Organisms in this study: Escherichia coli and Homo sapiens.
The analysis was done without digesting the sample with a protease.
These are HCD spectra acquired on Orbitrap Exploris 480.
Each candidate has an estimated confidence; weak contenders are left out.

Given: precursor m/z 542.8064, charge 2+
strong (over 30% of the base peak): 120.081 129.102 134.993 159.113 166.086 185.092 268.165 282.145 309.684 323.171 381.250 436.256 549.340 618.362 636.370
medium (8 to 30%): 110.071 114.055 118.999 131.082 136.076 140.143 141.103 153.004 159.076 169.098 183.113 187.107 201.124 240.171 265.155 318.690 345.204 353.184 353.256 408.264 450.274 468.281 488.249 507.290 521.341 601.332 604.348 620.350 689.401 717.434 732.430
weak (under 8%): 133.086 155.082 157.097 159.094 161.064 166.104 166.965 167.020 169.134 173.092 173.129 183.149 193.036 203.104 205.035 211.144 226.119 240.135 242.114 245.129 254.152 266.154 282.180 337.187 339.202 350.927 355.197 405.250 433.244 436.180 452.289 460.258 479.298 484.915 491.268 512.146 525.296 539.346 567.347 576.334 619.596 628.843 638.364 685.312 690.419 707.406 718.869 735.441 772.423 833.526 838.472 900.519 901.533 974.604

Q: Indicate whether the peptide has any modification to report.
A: Reportable modification: yes; acetylation on the N-terminus.

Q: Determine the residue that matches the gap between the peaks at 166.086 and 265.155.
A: Measured gap 99.069 versus residue mass 99.068: a match to valine (V).

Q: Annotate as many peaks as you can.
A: 166.086 = y1 | 265.155 = y2 | 732.430 = y7 | 900.519 = y9 | 114.055 = b1 | 185.092 = b2 | 282.145 = b3 | 353.184 = b4 | 157.097 = a2 | 254.152 = a3 | 226.119 = internal APG | 240.135 = internal APA | 268.165 = internal PGL | 323.171 = internal PAPG | 337.187 = internal APAP | 339.202 = internal APGL | 381.250 = internal PGLI | 436.256 = internal PAPGL | 468.281 = internal PGLIS | 549.340 = internal PAPGLI | 567.347 = internal PGLISV | 120.081 = imm. F

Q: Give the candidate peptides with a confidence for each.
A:
  [+42.0106]-AAPAPGLISVF: 99%